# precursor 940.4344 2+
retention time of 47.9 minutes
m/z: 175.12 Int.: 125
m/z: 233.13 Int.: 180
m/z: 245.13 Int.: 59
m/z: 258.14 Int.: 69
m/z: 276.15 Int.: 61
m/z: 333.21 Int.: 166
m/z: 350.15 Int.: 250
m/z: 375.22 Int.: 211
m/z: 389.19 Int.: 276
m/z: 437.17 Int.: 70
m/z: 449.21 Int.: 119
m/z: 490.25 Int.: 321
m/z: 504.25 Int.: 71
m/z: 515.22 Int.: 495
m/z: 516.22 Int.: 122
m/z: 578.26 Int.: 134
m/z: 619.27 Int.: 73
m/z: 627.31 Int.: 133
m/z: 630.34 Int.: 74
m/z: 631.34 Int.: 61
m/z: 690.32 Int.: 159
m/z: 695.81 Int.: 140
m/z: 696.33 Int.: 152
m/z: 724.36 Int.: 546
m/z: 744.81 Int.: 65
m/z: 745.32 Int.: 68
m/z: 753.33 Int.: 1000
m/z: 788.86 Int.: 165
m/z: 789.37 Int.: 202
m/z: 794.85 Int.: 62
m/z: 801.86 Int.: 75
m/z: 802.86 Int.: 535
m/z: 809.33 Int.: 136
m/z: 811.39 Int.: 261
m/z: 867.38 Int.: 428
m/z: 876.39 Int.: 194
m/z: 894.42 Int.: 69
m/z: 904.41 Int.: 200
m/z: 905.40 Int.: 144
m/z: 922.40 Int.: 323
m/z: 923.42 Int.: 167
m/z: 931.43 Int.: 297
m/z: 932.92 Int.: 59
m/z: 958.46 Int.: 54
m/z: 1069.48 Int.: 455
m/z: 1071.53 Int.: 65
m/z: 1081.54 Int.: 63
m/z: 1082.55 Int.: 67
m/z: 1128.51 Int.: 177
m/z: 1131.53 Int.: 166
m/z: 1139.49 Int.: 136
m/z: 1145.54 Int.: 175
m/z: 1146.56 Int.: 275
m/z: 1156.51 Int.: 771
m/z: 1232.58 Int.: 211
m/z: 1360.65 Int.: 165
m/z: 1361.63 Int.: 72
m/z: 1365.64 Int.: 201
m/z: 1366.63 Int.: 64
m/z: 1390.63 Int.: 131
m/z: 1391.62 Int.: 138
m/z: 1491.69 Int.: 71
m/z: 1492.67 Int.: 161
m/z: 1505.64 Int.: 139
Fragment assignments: 276.15 = y2 | 375.22 = y3 | 490.25 = y4 | 627.31 = y5 | 724.36 = y6 | 811.39 = y7 | 958.46 = y8 | 1365.64 = y11 | 515.22 = b4 | 809.33 = b6 | 922.40 = b7 | 1069.48 = b8 | 1156.51 = b9 | 1390.63 = b11 | 695.81 = b11^2 | 1505.64 = b12 | 753.33 = b12^2 | 802.86 = b13^2 | 867.38 = b14^2 | 258.14 = y2-H2O | 904.41 = b7-H2O | 1139.49 = b9-NH3 | 744.81 = b12-NH3^2 | 894.42 = a7 | 1128.51 = a9 | 931.43 = precursor-H2O^2 | 350.15 = internal PHD | 437.17 = internal SPHD | 449.21 = internal PHDV | 578.26 = internal PHDVE | 745.32 = b12-NH3^2 iso1
Sequence: RNEDMYLFSPHDVEK
Chance of being right: 99%
Modifications: none | Formula: C82H122N22O27S | Precursor error: -1.5 ppm | Share of listed intensity explained: 65% | Backbone bonds with an ion: 10 of 14 | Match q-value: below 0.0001 | Residues whose order the peaks leave open: R1-D4, M5-Y6

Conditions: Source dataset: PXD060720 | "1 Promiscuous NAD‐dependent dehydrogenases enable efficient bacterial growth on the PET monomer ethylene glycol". Organism: Paracoccus denitrificans SD1. The study asks which enzymes let Paracoccus denitrificans grow on the PET monomer ethylene glycol. Label-free whole-cell proteomics compared cells grown on ethylene glycol with cells grown on glyoxylate, and also profiled laboratory-evolved strains grown on ethylene glycol. Enzyme used for proteolysis: trypsin. The measurements used Orbitrap Exploris 480 as the mass spectrometer and HCD for fragmentation.